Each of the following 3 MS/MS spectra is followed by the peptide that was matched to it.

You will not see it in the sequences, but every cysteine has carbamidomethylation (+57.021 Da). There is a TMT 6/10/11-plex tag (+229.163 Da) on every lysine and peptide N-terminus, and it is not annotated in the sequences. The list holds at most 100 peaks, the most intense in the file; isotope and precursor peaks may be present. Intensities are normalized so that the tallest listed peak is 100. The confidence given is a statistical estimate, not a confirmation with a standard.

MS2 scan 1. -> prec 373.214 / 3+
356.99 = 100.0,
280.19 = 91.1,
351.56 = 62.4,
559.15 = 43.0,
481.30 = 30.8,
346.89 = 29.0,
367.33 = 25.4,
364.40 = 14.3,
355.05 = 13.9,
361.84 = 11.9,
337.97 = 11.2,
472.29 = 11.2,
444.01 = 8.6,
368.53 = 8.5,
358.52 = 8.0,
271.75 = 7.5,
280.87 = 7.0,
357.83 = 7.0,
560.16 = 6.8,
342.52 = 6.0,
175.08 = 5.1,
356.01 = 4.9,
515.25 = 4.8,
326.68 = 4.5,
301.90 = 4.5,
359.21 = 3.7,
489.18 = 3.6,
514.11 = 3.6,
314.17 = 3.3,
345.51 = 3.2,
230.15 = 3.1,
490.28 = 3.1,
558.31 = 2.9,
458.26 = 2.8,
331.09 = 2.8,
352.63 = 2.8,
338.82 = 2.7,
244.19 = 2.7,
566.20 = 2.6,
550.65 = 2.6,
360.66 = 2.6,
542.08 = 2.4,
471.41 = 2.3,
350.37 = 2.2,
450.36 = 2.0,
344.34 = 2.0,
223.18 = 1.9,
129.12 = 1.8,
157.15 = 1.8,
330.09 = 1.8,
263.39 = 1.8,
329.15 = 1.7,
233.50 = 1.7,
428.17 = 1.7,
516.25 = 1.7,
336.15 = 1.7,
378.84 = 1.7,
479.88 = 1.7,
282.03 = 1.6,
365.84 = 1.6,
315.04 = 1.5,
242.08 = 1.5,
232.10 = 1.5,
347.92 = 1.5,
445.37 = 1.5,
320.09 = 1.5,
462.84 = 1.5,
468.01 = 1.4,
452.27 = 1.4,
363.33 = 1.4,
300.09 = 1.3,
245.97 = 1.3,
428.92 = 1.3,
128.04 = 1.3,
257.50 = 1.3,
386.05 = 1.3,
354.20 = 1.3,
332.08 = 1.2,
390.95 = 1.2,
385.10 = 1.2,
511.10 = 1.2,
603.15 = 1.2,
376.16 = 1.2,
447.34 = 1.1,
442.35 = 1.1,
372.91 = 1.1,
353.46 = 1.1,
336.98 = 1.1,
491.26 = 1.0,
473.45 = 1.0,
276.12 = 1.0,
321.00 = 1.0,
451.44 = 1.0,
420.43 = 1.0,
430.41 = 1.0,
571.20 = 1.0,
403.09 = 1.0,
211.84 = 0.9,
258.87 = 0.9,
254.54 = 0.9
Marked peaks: 175.08 y1+ +R, 280.19 y4++ +NNR, 337.97 y5++ +D, 444.01 b2+ +TL, 472.29 b6++, 559.15 y4+ or b3+, 367.33 parent-H2O+++
ID: TLDNNRR
Est. probability: 95%
Bonds covered: 3 of 6
Protein: Metabotropic glutamate receptor 4 (Grm4, Q68EF4)
Organism: Mus musculus
Residues whose order the peaks leave open: T1-L2, N4-R6

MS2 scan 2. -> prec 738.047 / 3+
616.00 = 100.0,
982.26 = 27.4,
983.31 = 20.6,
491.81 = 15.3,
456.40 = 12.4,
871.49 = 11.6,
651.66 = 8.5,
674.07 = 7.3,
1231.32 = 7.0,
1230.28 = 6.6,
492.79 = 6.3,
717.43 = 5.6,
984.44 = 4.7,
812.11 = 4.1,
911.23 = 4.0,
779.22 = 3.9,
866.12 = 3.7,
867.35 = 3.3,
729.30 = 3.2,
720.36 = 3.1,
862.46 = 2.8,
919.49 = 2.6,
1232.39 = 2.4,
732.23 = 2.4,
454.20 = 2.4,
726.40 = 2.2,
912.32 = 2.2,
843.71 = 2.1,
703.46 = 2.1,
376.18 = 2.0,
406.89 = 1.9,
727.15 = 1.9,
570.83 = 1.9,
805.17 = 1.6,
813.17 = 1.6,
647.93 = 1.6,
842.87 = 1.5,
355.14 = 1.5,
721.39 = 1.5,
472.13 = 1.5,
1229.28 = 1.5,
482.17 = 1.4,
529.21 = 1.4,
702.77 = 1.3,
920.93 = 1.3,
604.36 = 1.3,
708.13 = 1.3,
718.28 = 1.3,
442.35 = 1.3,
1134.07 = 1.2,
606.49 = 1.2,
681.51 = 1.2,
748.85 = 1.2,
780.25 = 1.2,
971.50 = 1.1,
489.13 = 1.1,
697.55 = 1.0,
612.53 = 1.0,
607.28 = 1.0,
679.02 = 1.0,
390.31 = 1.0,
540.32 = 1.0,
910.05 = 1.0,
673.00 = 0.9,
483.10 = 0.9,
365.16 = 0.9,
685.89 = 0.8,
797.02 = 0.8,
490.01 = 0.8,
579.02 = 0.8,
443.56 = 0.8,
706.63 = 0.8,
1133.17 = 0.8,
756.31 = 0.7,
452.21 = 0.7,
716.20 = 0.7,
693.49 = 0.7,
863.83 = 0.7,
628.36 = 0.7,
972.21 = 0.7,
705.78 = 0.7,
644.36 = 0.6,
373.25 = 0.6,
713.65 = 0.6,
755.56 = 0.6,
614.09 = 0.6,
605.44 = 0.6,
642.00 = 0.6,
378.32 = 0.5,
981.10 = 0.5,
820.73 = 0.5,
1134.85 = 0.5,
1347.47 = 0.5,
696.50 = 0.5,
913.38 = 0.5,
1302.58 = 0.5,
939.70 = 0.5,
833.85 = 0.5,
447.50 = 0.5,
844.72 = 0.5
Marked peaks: 779.22 y6+, 866.12 y7+ +S, 1230.28 y11+, 616.00 y11++, 651.66 y12++ +A, 729.30 y14++ +GV, 812.11 b6+, 911.23 b7+ +V, 456.40 b7++, 982.26 b8+ +A, 491.81 b8++, 717.43 b13++, 720.36 y14-H2O++, 780.25 y6+ isotope, 813.17 b6+ isotope, 912.32 b7+ isotope, 983.31 b8+ isotope
ID: ADLPEGVAPPGLSPAEFCR
Est. probability: 90%
Bonds covered: 6 of 18
Residues whose order the peaks leave open: A1-E5, P9-L12, P14-R19

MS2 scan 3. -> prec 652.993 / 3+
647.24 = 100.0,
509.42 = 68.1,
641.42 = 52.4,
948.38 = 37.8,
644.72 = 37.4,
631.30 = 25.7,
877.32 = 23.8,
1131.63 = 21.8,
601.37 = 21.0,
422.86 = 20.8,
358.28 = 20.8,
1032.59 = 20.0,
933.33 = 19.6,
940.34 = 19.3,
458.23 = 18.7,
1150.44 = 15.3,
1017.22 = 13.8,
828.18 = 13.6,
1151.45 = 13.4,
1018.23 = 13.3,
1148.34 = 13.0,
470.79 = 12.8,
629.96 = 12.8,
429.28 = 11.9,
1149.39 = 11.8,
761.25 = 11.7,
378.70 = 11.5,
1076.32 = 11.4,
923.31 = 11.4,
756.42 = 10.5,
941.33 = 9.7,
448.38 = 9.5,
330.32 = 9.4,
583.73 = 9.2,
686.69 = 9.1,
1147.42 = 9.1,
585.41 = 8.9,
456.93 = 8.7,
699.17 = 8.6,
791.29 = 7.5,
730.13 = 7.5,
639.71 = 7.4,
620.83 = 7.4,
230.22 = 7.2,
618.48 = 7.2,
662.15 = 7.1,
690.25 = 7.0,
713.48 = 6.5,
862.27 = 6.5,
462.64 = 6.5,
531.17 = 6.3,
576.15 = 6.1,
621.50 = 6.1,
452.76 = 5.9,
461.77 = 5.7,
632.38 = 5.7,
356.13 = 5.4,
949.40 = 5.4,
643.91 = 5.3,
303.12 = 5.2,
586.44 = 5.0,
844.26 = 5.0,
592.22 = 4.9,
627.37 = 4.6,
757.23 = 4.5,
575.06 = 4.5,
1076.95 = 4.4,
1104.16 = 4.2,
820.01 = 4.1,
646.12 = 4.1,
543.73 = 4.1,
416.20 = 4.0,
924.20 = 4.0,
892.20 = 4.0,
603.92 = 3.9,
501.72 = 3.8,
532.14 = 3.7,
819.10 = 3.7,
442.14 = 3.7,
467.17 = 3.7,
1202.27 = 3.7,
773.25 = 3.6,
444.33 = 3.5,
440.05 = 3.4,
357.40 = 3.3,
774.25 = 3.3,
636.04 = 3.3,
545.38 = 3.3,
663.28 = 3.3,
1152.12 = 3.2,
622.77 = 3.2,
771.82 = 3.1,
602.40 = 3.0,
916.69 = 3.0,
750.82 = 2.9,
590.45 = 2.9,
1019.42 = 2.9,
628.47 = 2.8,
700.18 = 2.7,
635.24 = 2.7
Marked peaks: 303.12 y2+ +QR, 416.20 y3+ +I, 531.17 y4+ +D, 662.15 y5+ +M, 791.29 y6+ +E, 1017.22 y8+ +PE, 509.42 y8++, 601.37 y10++ +PS, 629.96 y11++ +G, 686.69 y12++ +N, 750.82 y13++ +Q, 358.28 b1+ +Q, 585.41 b3+ +VQ, 699.17 b4+ +N, 756.42 b5+ +G, 378.70 b5++, 940.34 b7+ +PS, 470.79 b7++, 583.73 b9++ +PE, 828.18 b13++, 773.25 y6-H2O+, 429.28 a2+, 647.24 parent-H2O+++, 663.28 y5+ isotope, 700.18 b4+ isotope, 757.23 b5+ isotope, 941.33 b7+ isotope
ID: QVQNGPSPEEMDIQR
Est. probability: 99%
Bonds covered: 11 of 14
Protein: Ena/VASP-like protein (Evl, P70429)
Organism: Mus musculus
Residues whose order the peaks leave open: P6-S7, P8-E9, Q14-R15

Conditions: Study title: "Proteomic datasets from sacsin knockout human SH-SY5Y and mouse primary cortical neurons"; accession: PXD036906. Derived from Mus musculus. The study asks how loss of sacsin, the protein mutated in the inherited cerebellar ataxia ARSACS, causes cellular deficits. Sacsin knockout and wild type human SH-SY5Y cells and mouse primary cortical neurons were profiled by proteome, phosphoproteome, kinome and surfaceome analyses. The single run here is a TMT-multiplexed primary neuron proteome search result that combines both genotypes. enzyme=trypsin. Spectra were acquired by CID fragmentation. Fragment m/z values are accurate only to about 0.5.